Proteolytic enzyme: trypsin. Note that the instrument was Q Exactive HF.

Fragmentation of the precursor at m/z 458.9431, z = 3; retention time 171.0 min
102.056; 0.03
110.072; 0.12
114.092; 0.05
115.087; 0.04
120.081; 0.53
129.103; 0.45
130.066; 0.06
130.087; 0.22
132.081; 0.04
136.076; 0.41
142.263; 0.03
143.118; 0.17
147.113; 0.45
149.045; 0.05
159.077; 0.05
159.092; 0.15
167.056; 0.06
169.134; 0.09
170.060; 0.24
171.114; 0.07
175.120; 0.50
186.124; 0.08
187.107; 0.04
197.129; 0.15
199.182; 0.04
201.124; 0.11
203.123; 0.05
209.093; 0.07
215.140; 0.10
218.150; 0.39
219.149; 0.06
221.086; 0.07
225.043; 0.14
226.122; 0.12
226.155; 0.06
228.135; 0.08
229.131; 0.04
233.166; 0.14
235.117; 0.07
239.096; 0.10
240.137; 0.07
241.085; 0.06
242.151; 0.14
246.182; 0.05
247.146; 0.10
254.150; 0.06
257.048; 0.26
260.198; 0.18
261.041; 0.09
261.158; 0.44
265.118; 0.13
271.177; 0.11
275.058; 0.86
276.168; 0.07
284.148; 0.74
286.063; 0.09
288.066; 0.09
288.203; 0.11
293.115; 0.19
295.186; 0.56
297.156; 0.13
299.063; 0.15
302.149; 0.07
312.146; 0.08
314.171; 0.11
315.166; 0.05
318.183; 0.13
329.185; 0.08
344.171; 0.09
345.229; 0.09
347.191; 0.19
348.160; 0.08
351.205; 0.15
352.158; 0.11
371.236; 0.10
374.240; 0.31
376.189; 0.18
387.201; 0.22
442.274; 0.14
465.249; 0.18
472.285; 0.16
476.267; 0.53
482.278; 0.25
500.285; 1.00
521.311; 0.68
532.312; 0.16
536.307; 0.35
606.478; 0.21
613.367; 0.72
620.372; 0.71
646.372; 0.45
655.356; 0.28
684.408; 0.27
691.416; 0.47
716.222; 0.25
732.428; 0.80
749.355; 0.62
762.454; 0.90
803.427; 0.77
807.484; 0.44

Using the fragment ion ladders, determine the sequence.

Taking the precursor at m/z 458.9431 with its charge of 3+, we get a neutral mass of 1373.807 Da.

y series, C-terminal end first, starting from the mass of water plus a proton (19.018):
y1 147.113: +128.095 = K
y2 261.158: +114.045 = N
y3 374.240: +113.082 = L/I
y4 521.311: +147.071 = F
y5 620.372: +99.061 = V
y6 691.416: +71.044 = A
y7 762.454: +71.038 = A
What is left from the last y ion to MH+: 612.36 = a gap of unknown composition

Series: b; read from: N-terminus; start: a proton (1.007):
b2 186.124: +185.117 = a mass that would fit G + K
b 387.201: +201.077 = a mass that would fit N + S
b 500.285: +113.084 = L/I
b 613.367: +113.082 = L/I
b 684.408: +71.041 = A

Putting the steps together: [185.117][201.077]LLAAVFLNK. This is not a full sequence. Any L could be I.

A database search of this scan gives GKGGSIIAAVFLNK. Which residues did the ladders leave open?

The gap of 185.117 is GK, calculated 185.116.
The gap of 201.077 is GGS, calculated 201.075.
Calculated mass 1373.803 Da; observed 1373.807 Da.

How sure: firm
Ions assigned:
m/z 120.081: immonium F
m/z 129.103: y(1)-H2O+
m/z 130.087: y(1)-NH3+
m/z 147.113: y(1)+
m/z 186.124: b(2)+
m/z 226.122: b(3)-NH3+
m/z 242.151: internal AAV
m/z 261.158: y(2)+
m/z 315.166: internal GGSI
m/z 318.183: internal AVF
m/z 374.240: y(3)+
m/z 387.201: b(5)+
m/z 482.278: b(6)-H2O+
m/z 500.285: b(6)+
m/z 521.311: y(4)+
m/z 613.367: b(7)+
m/z 620.372: y(5)+
m/z 684.408: b(8)+
m/z 691.416: y(6)+
m/z 762.454: y(7)+